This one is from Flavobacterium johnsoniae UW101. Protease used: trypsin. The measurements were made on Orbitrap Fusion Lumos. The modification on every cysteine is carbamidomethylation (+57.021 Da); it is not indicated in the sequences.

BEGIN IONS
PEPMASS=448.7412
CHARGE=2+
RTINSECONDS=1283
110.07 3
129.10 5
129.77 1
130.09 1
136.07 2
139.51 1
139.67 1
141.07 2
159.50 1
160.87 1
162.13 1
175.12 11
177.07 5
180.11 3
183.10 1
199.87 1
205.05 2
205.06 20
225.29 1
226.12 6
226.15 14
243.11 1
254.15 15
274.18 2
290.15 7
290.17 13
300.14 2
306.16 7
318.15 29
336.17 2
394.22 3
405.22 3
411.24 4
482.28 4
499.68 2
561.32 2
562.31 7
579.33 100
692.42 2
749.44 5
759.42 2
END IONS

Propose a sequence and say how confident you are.
1) M(ox)GIPAHVR, firm

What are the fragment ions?
110.07 (immonium H), 141.07 (b2-64), 175.12 (y1), 177.07 (a2), 205.06 (b2), 254.15 (b3-64), 274.18 (y2), 290.15 (a3), 290.17 (y5(2+)), 300.14 (b3-18), 306.16 (int. PAH), 318.15 (b3), 394.22 (y3-17), 405.22 (int. PAHV), 411.24 (y3), 482.28 (y4), 562.31 (y5-17), 579.33 (y5), 692.42 (y6), 749.44 (y7)

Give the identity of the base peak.
Ion y5 is the peak at m/z 579.33: the last 5 residues (PAHVR), charge 1+.